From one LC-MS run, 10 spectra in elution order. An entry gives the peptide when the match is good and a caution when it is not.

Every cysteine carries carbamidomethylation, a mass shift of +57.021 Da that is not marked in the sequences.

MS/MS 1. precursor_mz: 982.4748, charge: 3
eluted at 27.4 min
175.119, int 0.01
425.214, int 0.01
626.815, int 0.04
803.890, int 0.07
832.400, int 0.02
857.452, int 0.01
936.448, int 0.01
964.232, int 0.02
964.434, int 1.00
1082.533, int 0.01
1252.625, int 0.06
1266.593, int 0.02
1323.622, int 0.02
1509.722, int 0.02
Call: GPTGSP[+15.9949]GTSGP[+15.9949]P[+15.9949]GLAGPP[+15.9949]GSP[+15.9949]GPQGSTGPP[+15.9949]GIR
Confidence: long shot
Close rivals: none
Peak identities: {"175.119": "y1", "857.452": "y9", "1252.625": "y13", "626.815": "y13++", "1509.722": "y16", "803.890": "y17++", "832.400": "y18++"}

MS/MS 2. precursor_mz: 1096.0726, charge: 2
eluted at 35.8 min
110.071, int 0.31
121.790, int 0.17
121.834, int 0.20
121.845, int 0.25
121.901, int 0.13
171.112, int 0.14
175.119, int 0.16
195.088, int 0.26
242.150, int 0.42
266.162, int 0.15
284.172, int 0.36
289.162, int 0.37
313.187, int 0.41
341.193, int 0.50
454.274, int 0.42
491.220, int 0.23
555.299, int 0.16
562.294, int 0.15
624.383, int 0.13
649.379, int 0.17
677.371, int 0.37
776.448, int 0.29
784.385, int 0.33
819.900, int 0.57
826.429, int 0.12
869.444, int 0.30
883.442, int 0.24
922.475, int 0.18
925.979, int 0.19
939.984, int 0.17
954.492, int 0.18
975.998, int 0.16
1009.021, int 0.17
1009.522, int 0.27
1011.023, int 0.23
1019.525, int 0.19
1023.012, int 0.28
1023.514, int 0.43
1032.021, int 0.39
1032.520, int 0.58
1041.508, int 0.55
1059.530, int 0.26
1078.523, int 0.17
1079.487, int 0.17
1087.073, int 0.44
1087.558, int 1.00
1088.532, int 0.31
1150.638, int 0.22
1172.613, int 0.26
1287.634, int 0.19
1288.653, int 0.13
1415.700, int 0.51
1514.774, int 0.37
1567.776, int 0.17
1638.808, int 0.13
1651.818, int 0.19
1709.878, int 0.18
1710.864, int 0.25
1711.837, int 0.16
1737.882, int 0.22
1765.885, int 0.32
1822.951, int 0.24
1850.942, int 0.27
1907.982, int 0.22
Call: AVAAINHVQDIHFEAVIGHK plus a sodium ion in place of a proton (+21.982 Da), site not determined
Confidence: very likely
Close rivals: none
Peak identities: {"284.172": "y2", "341.193": "y3", "454.274": "y4", "624.383": "y6", "922.475": "y8", "1059.530": "y9", "1172.613": "y10", "1287.634": "y11", "1415.700": "y12", "1514.774": "y13", "1651.818": "y14", "826.429": "y14++", "1765.885": "y15", "883.442": "y15++", "939.984": "y16++", "1011.023": "y18++", "171.112": "b2", "242.150": "b3", "313.187": "b4", "677.371": "b7", "776.448": "b8", "1019.525": "b10", "1567.776": "b14", "784.385": "b14++", "1638.808": "b15", "819.900": "b15++", "1737.882": "b16", "869.444": "b16++", "1850.942": "b17", "925.979": "b17++", "1907.982": "b18", "954.492": "b18++", "1023.012": "b19++", "266.162": "y2-H2O", "1041.508": "y9-H2O", "649.379": "a7", "1709.878": "a16", "1822.951": "a17", "1087.073": "parent-H2O++", "1087.558": "parent-NH3++", "195.088": "internal GH", "110.071": "imm. H", "1023.514": "b19++ M+1"}

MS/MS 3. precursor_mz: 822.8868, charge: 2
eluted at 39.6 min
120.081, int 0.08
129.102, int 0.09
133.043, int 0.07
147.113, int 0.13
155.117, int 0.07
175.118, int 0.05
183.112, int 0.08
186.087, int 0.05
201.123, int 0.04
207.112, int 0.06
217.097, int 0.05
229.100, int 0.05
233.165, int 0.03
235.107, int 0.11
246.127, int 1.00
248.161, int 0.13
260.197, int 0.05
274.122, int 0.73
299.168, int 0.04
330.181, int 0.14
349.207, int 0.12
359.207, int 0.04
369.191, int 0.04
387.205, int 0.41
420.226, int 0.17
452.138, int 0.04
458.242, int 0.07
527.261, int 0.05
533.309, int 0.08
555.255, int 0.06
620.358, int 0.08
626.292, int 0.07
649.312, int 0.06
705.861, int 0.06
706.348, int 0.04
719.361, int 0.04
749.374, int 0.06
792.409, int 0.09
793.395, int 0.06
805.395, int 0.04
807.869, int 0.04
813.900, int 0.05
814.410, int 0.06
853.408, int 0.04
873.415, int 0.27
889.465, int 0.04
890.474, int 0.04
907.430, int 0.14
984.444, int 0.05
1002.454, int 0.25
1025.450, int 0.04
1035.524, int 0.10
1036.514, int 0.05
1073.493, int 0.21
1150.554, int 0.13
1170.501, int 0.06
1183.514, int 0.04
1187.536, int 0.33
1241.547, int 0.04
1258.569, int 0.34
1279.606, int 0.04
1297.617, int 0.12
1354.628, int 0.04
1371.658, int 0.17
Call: CLLANAEGD[-18.0106]GELCIK
Confidence: toss-up
Close rivals: CLLANAEGDGE[-18.0106]LCIK, long shot
These differ only in where the modification sits.
Peak identities (first sequence): {"147.113": "y1", "260.197": "y2", "420.226": "y3", "533.309": "y4", "873.415": "y8", "1002.454": "y9", "1073.493": "y10", "1187.536": "y11", "1258.569": "y12", "1371.658": "y13", "274.122": "b2", "387.205": "b3", "458.242": "b4", "129.102": "y1-H2O", "984.444": "y9-H2O", "1170.501": "y11-NH3", "1241.547": "y12-NH3", "1354.628": "y13-NH3", "369.191": "b3-H2O", "555.255": "b5-NH3", "626.292": "b6-NH3", "133.043": "a1", "246.127": "a2", "359.207": "a3", "186.087": "internal AN"}

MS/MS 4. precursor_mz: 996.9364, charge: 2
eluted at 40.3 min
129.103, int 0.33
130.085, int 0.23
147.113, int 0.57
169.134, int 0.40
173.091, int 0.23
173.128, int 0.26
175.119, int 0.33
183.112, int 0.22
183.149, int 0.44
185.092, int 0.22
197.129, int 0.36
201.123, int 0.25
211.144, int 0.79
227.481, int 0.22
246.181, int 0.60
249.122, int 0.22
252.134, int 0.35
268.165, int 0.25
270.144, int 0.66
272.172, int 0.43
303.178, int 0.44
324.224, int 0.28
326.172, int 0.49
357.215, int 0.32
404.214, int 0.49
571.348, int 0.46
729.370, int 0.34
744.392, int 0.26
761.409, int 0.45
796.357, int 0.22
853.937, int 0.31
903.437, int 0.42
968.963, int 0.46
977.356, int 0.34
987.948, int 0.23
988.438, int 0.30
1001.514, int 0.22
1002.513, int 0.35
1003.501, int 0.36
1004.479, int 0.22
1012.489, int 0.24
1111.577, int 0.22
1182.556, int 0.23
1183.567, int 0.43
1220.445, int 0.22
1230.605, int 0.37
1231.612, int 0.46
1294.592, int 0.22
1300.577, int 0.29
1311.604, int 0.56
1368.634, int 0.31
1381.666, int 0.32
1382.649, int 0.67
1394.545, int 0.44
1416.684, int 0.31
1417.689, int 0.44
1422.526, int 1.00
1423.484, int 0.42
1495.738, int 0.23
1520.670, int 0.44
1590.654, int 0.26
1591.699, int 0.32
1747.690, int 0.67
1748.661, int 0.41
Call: TANDAGYFDNEMAPVEVK + a sodium ion in place of a proton (+21.982 Da) (site open)
Confidence: toss-up
Close rivals: none
Peak identities: {"147.113": "y1", "246.181": "y2", "571.348": "y5", "1300.577": "y11", "1520.670": "y13", "1591.699": "y14", "796.357": "y14++", "173.091": "b2", "1220.445": "b11", "1422.526": "b13", "1747.690": "b16", "129.103": "y1-H2O", "130.085": "y1-NH3", "357.215": "y3-H2O", "268.165": "internal APV", "326.172": "internal PVE"}

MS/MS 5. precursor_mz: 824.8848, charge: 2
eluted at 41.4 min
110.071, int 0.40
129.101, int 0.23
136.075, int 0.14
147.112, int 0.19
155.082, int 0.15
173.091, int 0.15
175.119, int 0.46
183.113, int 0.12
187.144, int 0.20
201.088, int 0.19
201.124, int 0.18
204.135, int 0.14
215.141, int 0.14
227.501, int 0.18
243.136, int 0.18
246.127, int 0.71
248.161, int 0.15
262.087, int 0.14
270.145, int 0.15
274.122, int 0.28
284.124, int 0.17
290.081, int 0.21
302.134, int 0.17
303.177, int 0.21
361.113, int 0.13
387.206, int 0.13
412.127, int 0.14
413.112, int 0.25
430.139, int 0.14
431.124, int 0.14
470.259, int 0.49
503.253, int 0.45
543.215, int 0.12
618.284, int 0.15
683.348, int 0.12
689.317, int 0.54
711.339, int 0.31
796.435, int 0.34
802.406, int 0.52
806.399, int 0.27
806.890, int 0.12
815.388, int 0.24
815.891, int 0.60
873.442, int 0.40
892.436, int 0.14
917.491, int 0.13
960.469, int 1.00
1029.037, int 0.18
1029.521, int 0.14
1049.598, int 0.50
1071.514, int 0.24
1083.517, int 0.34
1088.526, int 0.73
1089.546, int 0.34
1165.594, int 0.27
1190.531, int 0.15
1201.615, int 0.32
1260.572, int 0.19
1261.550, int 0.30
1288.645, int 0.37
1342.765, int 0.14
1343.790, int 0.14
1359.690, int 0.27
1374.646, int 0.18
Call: Q[+0.9840]CASLQSAIADAEQR
Confidence: near certain
Close rivals: none
Modified residues: deamidation on Q1
Cleavages seen: 12 of 14
Order not shown by the fragments: Q1-C2, A12-E13
Peak identities: {"175.119": "y1", "303.177": "y2", "503.253": "y4", "618.284": "y5", "689.317": "y6", "802.406": "y7", "873.442": "y8", "960.469": "y9", "1088.526": "y10", "1201.615": "y11", "1288.645": "y12", "1359.690": "y13", "290.081": "b2", "361.113": "b3", "1071.514": "y10-NH3", "430.139": "b4-H2O", "431.124": "b4-NH3", "543.215": "b5-H2O", "262.087": "a2", "173.091": "internal AE-CO", "183.113": "internal SL-H2O", "201.088": "internal AE", "201.124": "internal SL"}

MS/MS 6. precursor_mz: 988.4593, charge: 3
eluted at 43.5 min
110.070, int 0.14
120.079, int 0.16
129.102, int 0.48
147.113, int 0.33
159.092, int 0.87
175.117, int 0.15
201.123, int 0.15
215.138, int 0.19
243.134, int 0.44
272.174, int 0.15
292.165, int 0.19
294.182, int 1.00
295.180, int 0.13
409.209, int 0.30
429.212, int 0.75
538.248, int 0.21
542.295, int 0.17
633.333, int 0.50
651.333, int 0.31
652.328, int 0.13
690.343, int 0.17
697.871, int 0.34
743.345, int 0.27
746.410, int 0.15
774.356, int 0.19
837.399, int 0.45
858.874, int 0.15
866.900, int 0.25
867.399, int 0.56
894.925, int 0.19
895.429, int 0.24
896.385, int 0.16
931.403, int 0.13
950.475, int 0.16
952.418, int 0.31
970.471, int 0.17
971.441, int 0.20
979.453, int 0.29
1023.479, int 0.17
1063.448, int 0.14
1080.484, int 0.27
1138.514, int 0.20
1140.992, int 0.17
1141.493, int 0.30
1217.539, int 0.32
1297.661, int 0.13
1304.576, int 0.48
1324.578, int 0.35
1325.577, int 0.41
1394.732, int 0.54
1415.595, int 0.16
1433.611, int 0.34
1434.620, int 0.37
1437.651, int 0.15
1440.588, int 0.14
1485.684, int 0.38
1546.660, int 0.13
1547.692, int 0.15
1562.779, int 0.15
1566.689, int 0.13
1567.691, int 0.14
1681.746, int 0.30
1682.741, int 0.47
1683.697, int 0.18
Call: YKVEYPTMYSTDPEN[+0.9840]GHIFNCIQR
Confidence: likely
Close rivals: none
Peak identities: {"175.117": "y1", "690.343": "y5", "837.399": "y6", "950.475": "y7", "1485.684": "y12", "743.345": "y12++", "1140.992": "y19++", "292.165": "b2", "110.070": "imm. H", "120.079": "imm. F", "1141.493": "y19++ M+1"}

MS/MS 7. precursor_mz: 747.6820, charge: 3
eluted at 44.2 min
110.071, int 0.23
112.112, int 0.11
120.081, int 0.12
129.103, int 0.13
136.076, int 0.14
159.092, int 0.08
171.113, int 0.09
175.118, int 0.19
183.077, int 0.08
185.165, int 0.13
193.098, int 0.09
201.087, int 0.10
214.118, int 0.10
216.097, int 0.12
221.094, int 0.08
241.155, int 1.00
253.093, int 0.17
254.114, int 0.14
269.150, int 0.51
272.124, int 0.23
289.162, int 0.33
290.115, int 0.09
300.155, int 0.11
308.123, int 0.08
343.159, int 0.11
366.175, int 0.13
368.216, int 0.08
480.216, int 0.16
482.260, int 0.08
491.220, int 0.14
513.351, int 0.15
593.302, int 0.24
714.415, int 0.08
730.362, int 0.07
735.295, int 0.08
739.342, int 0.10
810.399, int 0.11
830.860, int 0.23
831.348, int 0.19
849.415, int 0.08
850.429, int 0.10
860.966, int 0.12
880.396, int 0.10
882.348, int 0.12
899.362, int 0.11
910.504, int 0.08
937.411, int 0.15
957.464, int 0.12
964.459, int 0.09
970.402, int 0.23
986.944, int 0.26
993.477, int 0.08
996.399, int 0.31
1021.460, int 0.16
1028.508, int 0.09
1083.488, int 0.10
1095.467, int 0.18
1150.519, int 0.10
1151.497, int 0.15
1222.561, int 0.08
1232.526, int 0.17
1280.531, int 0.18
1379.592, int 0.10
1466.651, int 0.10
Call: [+26.0157]-EIVNVGHSFHVNFEDSDNR
Confidence: very likely
Close rivals: none
Modified residues: an acetaldehyde adduct on the N-terminus
Cleavages seen: 13 of 18
Order not shown by the fragments: E1-I2, G6-S8, E14-D15, S16-D17
Peak identities: {"175.118": "y1", "289.162": "y2", "491.220": "y4", "735.295": "y6", "882.348": "y7", "996.399": "y8", "1095.467": "y9", "1232.526": "y10", "1379.592": "y11", "830.860": "y14++", "880.396": "y15++", "937.411": "y16++", "986.944": "y17++", "269.150": "b2", "368.216": "b3", "482.260": "b4", "241.155": "a2", "214.118": "internal VN", "110.071": "imm. H", "120.081": "imm. F"}

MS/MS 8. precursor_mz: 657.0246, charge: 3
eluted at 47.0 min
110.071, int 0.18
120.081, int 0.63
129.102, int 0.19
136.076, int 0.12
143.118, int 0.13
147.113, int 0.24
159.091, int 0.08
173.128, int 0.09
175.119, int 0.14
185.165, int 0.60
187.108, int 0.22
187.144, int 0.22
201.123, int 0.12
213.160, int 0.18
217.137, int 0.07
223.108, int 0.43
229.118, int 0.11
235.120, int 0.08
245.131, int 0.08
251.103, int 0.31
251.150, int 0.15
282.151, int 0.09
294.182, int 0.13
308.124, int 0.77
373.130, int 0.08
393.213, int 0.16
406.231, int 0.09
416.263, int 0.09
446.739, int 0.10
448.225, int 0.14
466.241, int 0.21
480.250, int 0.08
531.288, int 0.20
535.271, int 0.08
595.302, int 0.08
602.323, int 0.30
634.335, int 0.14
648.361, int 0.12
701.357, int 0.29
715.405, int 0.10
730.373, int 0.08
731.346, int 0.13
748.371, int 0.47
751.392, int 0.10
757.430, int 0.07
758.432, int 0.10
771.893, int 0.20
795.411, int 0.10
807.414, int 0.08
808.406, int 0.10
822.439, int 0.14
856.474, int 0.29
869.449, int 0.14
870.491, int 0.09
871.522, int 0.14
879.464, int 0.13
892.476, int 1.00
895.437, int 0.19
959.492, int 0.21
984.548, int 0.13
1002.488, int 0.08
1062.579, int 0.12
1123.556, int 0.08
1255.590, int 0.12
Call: LVTIN[+0.9840]QEWKPIEELQK
Confidence: long shot
Close rivals: LVTINQ[+0.9840]EWKPIEELQK, long shot
These differ only in where the modification sits.
Peak identities (first sequence): {"147.113": "y1", "856.474": "y7", "771.893": "y12++", "213.160": "b2", "129.102": "y1-H2O", "185.165": "a2", "159.091": "imm. W"}

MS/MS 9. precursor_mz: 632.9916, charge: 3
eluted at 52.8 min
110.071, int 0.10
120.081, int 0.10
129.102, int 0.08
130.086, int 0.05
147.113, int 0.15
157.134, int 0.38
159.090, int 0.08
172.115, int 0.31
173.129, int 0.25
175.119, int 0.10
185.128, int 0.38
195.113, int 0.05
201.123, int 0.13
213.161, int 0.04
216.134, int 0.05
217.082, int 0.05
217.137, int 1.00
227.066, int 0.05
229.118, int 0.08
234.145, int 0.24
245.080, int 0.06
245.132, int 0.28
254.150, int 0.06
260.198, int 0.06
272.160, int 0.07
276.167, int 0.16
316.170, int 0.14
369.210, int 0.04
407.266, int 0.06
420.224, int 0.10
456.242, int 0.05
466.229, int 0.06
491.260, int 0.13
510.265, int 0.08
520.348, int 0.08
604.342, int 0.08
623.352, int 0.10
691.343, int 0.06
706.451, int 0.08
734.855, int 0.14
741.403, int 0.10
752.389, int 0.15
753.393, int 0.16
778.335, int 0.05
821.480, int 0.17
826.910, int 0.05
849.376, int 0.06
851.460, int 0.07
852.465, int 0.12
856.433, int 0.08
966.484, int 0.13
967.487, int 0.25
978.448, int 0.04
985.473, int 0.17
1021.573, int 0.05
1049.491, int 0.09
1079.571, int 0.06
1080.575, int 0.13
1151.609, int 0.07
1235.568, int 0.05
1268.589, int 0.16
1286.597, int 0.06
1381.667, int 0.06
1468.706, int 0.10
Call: MIALSID[-18.0106]SVEDHLAWSK
Confidence: toss-up
Close rivals: MIALSIDS[-18.0106]VEDHLAWSK, long shot
These differ only in where the modification sits.
Peak identities (first sequence): {"147.113": "y1", "234.145": "y2", "420.224": "y3", "491.260": "y4", "604.342": "y5", "741.403": "y6", "856.433": "y7", "985.473": "y8", "1268.589": "y11", "1381.667": "y12", "691.343": "y12++", "1468.706": "y13", "734.855": "y13++", "826.910": "y15++", "245.132": "b2", "316.170": "b3", "129.102": "y1-H2O", "130.086": "y1-NH3", "216.134": "y2-H2O", "217.137": "a2", "157.134": "internal IA-CO", "173.129": "internal LS-CO", "185.128": "internal IA", "201.123": "internal LS", "229.118": "internal VE", "254.150": "internal ALS-H2O", "272.160": "internal ALS", "110.071": "imm. H", "159.090": "imm. W"}

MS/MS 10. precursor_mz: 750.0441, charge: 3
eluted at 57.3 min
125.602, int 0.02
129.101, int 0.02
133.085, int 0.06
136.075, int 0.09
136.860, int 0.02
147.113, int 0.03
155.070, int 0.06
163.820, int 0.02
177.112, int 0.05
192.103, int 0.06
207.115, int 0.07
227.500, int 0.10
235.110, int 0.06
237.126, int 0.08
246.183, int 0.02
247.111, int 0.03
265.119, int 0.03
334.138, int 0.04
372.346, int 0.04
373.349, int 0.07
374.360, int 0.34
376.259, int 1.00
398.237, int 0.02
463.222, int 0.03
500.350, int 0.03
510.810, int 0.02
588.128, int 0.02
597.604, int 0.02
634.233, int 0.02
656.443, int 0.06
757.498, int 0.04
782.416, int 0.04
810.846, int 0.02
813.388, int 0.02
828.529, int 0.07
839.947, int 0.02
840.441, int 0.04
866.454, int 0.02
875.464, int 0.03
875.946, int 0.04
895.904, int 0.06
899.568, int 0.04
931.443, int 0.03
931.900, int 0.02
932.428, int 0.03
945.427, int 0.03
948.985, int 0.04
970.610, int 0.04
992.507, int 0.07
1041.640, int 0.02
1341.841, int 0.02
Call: YTSFADAASQADGLALIGVLVK + a calcium ion in place of two protons (+37.947 Da) (site open)
Confidence: toss-up
Close rivals: none
Peak identities: {"147.113": "y1", "246.183": "y2", "782.416": "y16++", "839.947": "y17++", "875.464": "y18++", "948.985": "y19++", "992.507": "y20++", "265.119": "b2", "129.101": "y1-H2O", "866.454": "y18-H2O++", "247.111": "b2-H2O", "334.138": "b3-H2O", "237.126": "a2", "136.075": "imm. Y", "840.441": "y17++ M+1"}

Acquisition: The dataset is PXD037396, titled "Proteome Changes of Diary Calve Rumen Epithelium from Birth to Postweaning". Sample origin: Bos taurus. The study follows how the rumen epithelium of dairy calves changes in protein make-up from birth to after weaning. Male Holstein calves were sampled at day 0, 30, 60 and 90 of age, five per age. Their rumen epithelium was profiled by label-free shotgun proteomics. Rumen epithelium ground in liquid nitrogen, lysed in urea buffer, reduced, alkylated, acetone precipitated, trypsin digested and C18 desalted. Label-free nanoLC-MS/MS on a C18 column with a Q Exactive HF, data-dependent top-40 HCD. Conditions of this sample: strain: Holstein; material: rumen epithelium. Proteins were digested with trypsin. Note that the data were acquired on Q Exactive HF with HCD fragmentation.